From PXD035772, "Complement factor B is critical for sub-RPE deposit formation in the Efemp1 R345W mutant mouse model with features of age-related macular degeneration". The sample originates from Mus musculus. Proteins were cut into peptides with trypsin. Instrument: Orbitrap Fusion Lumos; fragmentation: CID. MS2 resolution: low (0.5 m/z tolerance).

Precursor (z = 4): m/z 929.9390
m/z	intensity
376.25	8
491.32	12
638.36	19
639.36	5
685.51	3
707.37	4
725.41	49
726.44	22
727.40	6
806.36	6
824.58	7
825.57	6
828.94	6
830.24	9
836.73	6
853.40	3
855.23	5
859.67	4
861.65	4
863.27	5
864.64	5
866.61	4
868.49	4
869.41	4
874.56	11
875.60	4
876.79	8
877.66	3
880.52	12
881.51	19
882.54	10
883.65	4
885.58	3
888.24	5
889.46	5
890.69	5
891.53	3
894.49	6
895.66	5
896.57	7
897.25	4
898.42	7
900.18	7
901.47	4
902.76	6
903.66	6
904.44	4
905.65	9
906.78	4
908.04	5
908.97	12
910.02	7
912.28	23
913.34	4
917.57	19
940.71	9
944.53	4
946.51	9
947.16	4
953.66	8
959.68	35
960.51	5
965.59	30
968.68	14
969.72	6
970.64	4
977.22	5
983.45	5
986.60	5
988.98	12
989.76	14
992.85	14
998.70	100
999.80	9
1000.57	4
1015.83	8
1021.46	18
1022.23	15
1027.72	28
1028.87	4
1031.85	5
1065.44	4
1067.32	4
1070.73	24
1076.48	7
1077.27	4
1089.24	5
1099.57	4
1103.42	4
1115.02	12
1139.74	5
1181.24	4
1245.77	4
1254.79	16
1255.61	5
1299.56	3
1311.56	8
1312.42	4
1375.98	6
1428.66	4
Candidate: not identified
Precursor neutral mass: 3715.727 Da